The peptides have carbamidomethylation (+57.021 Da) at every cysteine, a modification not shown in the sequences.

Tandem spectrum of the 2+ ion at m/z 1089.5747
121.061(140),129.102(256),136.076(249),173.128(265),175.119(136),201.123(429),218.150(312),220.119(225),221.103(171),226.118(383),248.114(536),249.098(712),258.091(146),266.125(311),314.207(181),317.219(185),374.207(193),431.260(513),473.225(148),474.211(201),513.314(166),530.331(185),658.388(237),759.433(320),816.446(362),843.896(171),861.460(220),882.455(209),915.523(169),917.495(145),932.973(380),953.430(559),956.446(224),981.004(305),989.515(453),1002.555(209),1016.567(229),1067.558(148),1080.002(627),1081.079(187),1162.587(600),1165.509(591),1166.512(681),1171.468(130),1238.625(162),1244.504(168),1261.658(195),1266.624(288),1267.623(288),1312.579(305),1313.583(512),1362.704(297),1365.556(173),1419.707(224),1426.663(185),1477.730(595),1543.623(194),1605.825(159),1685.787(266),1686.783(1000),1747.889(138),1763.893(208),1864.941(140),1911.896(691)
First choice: TVLTGTKDTVCSGVTGAVNVAK
Reliability: 99%
Runners-up: none found
Molecular formula: C91H160N26O33S | Calculated mass: 2177.1362 Da | Bond coverage: 16 of 21 | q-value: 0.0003
Labelled peaks:
y12 1162.587
y15 1477.730
y4 431.260
y20++ 989.515
b2 201.123
y19++ 932.973
b8 816.446
y8 759.433
y2 218.150
b20++ 981.004
y14 1362.704
a2 173.128
y1-H2O 129.102
y7 658.388
b10 1016.567
b14 1419.707
y11 1002.555
y18++ 882.455
y18 1763.893
y13 1261.658
y5 530.331
y3 317.219
b3 314.207
y10 915.523
y16 1605.825
b9 917.495
y19 1864.941
b18 1747.889

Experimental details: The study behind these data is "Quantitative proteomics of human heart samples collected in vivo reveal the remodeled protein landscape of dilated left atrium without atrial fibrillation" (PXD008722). Source organism: Homo sapiens. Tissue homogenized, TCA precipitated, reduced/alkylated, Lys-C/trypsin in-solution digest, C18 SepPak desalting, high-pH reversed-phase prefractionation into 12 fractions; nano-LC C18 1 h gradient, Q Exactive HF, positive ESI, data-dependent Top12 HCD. The digesting enzyme was trypsin. Fragmentation used: HCD.